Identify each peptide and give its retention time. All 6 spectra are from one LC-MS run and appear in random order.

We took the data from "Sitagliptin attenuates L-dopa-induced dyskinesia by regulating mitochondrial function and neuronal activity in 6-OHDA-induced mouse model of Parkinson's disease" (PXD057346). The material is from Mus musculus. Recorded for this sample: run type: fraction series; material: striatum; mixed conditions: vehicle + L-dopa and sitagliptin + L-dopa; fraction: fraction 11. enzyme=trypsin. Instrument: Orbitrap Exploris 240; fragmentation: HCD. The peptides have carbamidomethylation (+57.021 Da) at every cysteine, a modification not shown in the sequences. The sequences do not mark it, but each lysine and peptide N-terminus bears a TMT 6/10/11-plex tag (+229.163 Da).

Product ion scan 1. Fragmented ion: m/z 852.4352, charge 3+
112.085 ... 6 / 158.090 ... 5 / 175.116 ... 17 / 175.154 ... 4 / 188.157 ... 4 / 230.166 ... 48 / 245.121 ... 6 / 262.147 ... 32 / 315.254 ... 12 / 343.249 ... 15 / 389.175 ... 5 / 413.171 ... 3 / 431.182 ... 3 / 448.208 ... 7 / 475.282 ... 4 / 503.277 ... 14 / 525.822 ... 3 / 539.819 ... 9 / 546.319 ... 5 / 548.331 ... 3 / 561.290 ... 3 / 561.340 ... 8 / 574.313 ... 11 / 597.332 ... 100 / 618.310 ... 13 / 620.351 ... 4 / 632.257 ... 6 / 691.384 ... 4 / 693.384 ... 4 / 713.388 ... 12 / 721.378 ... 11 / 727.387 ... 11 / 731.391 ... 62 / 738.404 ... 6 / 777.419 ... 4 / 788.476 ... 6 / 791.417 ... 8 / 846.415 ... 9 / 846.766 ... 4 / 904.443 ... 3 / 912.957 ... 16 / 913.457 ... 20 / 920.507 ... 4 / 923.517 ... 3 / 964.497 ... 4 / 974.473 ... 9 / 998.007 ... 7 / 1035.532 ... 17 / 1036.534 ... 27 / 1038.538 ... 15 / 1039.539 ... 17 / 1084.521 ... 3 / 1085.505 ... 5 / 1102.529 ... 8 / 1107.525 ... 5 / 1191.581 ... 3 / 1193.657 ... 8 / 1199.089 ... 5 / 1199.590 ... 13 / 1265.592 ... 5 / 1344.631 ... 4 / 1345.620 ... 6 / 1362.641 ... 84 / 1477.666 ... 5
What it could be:
#1 LCAFKDPYQQDLGIGESR - near certain, 99%
Annotated peaks:
| m/z | ion |
|---|---|
| 175.116 | y1 |
| 262.147 | y2 |
| 448.208 | y4 |
| 561.290 | y5 |
| 618.310 | y6 |
| 731.391 | y7 |
| 846.415 | y8 |
| 974.473 | y9 |
| 1102.529 | y10 |
| 1265.592 | y11 |
| 1362.641 | y12 |
| 1477.666 | y13 |
| 343.249 | b1 |
| 503.277 | b2 |
| 574.313 | b3 |
| 721.378 | b4 |
| 539.819 | b5(2+) |
| 1193.657 | b6 |
| 597.332 | b6(2+) |
| 727.387 | b8(2+) |
| 791.417 | b9(2+) |
| 912.957 | b11(2+) |
| 998.007 | b13(2+) |
| 158.090 | y1-17 |
| 245.121 | y2-17 |
| 431.182 | y4-17 |
| 713.388 | y7-18 |
| 1084.521 | y10-18 |
| 1085.505 | y10-17 |
| 1344.631 | y12-18 |
| 1345.620 | y12-17 |
| 904.443 | b11-17(2+) |
| 315.254 | a1 |
| 475.282 | a2 |
| 546.319 | a3 |
| 693.384 | a4 |
| 846.766 | precursor-17(3+) |
| 389.175 | internal-PYQ |
| 620.351 | internal-FKD |
| 632.257 | internal-PYQQD |
| 691.384 | internal-AFKD |
| 112.085 | imm R-17 |
| 230.166 | intact tag |
| 913.457 | b11(2+) M+1 |
Elution time: 73.8 minutes

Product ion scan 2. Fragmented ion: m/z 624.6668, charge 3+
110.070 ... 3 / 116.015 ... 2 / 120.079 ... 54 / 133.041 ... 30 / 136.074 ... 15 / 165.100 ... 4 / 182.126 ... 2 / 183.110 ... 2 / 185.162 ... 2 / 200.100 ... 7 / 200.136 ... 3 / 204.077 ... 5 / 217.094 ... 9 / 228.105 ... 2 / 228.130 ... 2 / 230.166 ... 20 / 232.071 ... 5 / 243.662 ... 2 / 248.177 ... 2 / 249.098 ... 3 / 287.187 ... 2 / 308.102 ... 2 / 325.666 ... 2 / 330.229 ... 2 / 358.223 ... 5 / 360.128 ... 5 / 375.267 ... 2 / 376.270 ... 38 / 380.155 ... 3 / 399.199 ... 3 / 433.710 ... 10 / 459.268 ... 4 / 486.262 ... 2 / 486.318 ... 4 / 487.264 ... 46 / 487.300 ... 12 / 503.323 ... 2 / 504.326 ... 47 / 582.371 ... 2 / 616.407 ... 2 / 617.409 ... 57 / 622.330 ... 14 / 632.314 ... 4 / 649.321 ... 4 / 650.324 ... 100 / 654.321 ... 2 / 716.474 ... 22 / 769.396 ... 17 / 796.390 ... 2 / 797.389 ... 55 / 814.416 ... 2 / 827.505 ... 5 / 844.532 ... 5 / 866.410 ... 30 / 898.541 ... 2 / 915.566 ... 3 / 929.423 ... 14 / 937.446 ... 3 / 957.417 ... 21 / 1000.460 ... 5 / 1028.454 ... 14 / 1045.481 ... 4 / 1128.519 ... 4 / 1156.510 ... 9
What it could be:
#1 GAEYFCAQVLQK - near certain, 99%
Annotated peaks:
| m/z | ion |
|---|---|
| 376.270 | y1 |
| 504.326 | y2 |
| 617.409 | y3 |
| 716.474 | y4 |
| 844.532 | y5 |
| 915.566 | y6 |
| 287.187 | b1 |
| 358.223 | b2 |
| 487.264 | b3 |
| 650.324 | b4 |
| 797.389 | b5 |
| 957.417 | b6 |
| 1028.454 | b7 |
| 1156.510 | b8 |
| 486.318 | y2-18 |
| 487.300 | y2-17 |
| 827.505 | y5-17 |
| 898.541 | y6-17 |
| 632.314 | b4-18 |
| 330.229 | a2 |
| 459.268 | a3 |
| 622.330 | a4 |
| 769.396 | a5 |
| 929.423 | a6 |
| 1000.460 | a7 |
| 1128.519 | a8 |
| 200.100 | internal-AQ |
| 200.136 | internal-QV-28 |
| 204.077 | internal-CA-28 |
| 228.130 | internal-QV |
| 232.071 | internal-CA |
| 308.102 | internal-FC |
| 360.128 | internal-CAQ |
| 120.079 | imm F |
| 133.041 | imm C(cam) |
| 136.074 | imm Y |
| 230.166 | intact tag |
Elution time: 71.7 minutes

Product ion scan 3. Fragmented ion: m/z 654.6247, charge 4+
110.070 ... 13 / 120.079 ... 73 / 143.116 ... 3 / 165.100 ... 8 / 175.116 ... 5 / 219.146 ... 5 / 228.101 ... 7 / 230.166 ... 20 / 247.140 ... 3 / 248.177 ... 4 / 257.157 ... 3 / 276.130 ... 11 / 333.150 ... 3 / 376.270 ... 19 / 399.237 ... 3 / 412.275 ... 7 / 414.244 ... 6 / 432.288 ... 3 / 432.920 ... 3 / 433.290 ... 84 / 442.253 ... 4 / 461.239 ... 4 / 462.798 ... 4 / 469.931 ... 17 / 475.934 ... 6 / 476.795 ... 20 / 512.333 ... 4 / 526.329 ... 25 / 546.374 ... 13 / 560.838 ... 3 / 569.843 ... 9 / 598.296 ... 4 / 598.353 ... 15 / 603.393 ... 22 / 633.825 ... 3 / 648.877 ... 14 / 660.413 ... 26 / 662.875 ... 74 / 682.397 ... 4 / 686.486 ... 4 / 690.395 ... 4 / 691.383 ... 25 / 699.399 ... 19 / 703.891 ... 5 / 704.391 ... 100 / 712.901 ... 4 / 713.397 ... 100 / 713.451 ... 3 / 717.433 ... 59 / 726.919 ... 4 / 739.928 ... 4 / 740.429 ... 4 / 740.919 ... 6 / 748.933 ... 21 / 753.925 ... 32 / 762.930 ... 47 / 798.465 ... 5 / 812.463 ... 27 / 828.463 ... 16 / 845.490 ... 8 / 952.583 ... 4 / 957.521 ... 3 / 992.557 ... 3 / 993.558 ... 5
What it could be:
#1 VKHEVSGETVVFQGGGLGK - near certain, 99%
Annotated peaks:
| m/z | ion |
|---|---|
| 376.270 | y1 |
| 433.290 | y2 |
| 546.374 | y3 |
| 603.393 | y4 |
| 660.413 | y5 |
| 717.433 | y6 |
| 845.490 | y7 |
| 992.557 | y8 |
| 686.486 | b2 |
| 412.275 | b3(2+) |
| 952.583 | b4 |
| 476.795 | b4(2+) |
| 526.329 | b5(2+) |
| 569.843 | b6(2+) |
| 598.353 | b7(2+) |
| 399.237 | b7(3+) |
| 662.875 | b8(2+) |
| 442.253 | b8(3+) |
| 713.397 | b9(2+) |
| 475.934 | b9(3+) |
| 762.930 | b10(2+) |
| 812.463 | b11(2+) |
| 828.463 | y7-17 |
| 560.838 | b6-18(2+) |
| 704.391 | b9-18(2+) |
| 753.925 | b10-18(2+) |
| 219.146 | internal-VF-28 |
| 247.140 | internal-VF |
| 276.130 | internal-FQ |
| 333.150 | internal-FQG |
| 110.070 | imm H |
| 120.079 | imm F |
| 230.166 | intact tag |
Elution time: 53.4 minutes

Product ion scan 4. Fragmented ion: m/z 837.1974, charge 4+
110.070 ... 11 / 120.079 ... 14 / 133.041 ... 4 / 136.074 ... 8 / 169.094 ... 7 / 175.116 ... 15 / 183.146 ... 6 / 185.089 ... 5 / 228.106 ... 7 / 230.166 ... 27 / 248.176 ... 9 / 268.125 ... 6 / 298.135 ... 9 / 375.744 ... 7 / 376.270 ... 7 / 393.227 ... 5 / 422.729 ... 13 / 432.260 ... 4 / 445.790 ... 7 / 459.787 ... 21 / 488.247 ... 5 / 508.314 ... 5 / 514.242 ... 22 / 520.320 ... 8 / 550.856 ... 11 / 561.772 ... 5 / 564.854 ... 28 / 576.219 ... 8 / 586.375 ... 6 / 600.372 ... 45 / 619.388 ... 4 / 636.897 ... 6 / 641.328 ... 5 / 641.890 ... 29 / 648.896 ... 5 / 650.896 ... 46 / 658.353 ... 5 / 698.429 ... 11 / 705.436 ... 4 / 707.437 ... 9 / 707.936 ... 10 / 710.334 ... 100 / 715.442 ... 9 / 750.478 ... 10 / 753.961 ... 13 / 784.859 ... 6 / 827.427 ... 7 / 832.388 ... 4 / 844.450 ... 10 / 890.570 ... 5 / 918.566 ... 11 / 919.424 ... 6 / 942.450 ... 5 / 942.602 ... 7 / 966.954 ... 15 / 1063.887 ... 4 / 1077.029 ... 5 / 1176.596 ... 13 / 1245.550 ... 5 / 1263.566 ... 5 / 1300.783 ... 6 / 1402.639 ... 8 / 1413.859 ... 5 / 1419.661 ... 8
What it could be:
#1 YKPAPLATLPSTLDPAEYDVSPETRR - near certain, 99%
Annotated peaks:
| m/z | ion |
|---|---|
| 175.116 | y1 |
| 432.260 | y3 |
| 658.353 | y5 |
| 844.450 | y7 |
| 422.729 | y7(2+) |
| 561.772 | y9(2+) |
| 1419.661 | y12 |
| 710.334 | y12(2+) |
| 966.954 | y17(2+) |
| 393.227 | b1 |
| 750.478 | b2 |
| 375.744 | b2(2+) |
| 918.566 | b4 |
| 459.787 | b4(2+) |
| 508.314 | b5(2+) |
| 564.854 | b6(2+) |
| 600.372 | b7(2+) |
| 1300.783 | b8 |
| 650.896 | b8(2+) |
| 1413.859 | b9 |
| 707.437 | b9(2+) |
| 641.328 | y5-17 |
| 827.427 | y7-17 |
| 942.450 | y8-17 |
| 1402.639 | y12-17 |
| 641.890 | b8-18(2+) |
| 698.429 | b9-18(2+) |
| 890.570 | a4 |
| 169.094 | internal-PA |
| 185.089 | internal-PS |
| 298.135 | internal-PAE |
| 514.242 | internal-PSTLD |
| 576.219 | internal-PAEYD |
| 136.074 | imm Y |
| 230.166 | intact tag |
| 707.936 | b9(2+) M+1 |
Elution time: 76.1 minutes

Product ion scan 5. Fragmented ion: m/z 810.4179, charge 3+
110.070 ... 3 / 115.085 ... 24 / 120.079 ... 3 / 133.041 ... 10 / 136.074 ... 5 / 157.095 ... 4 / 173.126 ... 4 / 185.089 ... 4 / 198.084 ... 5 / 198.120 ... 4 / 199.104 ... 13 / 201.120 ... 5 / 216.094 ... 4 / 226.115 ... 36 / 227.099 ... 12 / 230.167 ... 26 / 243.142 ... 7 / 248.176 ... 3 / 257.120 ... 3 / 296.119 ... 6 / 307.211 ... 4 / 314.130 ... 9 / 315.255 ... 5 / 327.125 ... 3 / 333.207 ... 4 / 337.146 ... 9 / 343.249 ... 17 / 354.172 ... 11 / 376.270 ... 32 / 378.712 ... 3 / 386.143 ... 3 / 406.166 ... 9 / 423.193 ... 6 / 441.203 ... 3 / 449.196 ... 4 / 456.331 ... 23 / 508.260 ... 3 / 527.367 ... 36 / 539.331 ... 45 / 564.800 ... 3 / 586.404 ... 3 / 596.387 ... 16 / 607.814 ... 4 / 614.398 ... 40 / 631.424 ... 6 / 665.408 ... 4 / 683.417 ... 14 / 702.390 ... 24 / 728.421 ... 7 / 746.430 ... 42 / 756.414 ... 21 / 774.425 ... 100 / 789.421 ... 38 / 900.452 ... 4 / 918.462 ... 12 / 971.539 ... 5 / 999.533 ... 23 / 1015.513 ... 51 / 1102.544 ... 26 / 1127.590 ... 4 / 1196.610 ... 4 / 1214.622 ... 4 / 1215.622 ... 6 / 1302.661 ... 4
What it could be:
#1 ILASCPQQSLSPESYYK - near certain, 99%
Annotated peaks:
| m/z | ion |
|---|---|
| 376.270 | y1 |
| 539.331 | y2 |
| 702.390 | y3 |
| 789.421 | y4 |
| 918.462 | y5 |
| 1015.513 | y6 |
| 508.260 | y6(2+) |
| 1102.544 | y7 |
| 1215.622 | y8 |
| 1302.661 | y9 |
| 343.249 | b1 |
| 456.331 | b2 |
| 527.367 | b3 |
| 614.398 | b4 |
| 774.425 | b5 |
| 999.533 | b7 |
| 1127.590 | b8 |
| 1214.622 | b9 |
| 900.452 | y5-18 |
| 596.387 | b4-18 |
| 756.414 | b5-18 |
| 1196.610 | b9-18 |
| 315.255 | a1 |
| 586.404 | a4 |
| 746.430 | a5 |
| 971.539 | a7 |
| 157.095 | internal-SP-28 |
| 173.126 | internal-SL-28 |
| 185.089 | internal-SP |
| 198.084 | internal-QS-18 |
| 198.120 | internal-PQ-28 |
| 199.104 | internal-PE-28 |
| 201.120 | internal-SL |
| 216.094 | internal-QS |
| 226.115 | internal-PQ |
| 227.099 | internal-PE |
| 257.120 | internal-QQ |
| 296.119 | internal-SPE-18 |
| 314.130 | internal-SPE |
| 354.172 | internal-PQQ |
| 386.143 | internal-CPQ |
| 441.203 | internal-PQQS |
| 133.041 | imm C(cam) |
| 136.074 | imm Y |
| 230.167 | intact tag |
Elution time: 77.0 minutes

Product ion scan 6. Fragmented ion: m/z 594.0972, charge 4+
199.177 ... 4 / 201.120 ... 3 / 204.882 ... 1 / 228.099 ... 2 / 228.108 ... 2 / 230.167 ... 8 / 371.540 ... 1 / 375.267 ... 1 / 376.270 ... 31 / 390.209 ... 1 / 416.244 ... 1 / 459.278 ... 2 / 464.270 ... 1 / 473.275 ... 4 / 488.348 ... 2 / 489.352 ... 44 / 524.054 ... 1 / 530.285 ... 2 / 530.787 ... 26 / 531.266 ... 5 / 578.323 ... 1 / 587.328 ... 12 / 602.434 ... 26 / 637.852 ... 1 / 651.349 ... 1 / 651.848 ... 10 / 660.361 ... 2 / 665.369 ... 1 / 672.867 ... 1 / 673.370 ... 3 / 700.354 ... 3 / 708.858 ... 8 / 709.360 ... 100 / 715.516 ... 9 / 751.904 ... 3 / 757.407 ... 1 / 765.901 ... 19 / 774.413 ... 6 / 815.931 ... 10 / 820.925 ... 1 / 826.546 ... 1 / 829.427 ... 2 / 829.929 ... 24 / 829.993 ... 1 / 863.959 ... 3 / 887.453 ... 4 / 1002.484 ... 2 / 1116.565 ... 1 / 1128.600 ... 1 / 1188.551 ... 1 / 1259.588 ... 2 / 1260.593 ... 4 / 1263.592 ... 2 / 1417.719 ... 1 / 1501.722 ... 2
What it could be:
#1 WDGKDLEDLQILIK - near certain, 99%
Annotated peaks:
| m/z | ion |
|---|---|
| 376.270 | y1 |
| 489.352 | y2 |
| 602.434 | y3 |
| 715.516 | y4 |
| 416.244 | b1 |
| 531.266 | b2 |
| 473.275 | b4(2+) |
| 530.787 | b5(2+) |
| 587.328 | b6(2+) |
| 651.848 | b7(2+) |
| 1417.719 | b8 |
| 709.360 | b8(2+) |
| 765.901 | b9(2+) |
| 829.929 | b10(2+) |
| 826.546 | y5-17 |
| 464.270 | b4-18(2+) |
| 578.323 | b6-18(2+) |
| 700.354 | b8-18(2+) |
| 820.925 | b10-18(2+) |
| 230.167 | intact tag |
Elution time: 102.3 minutes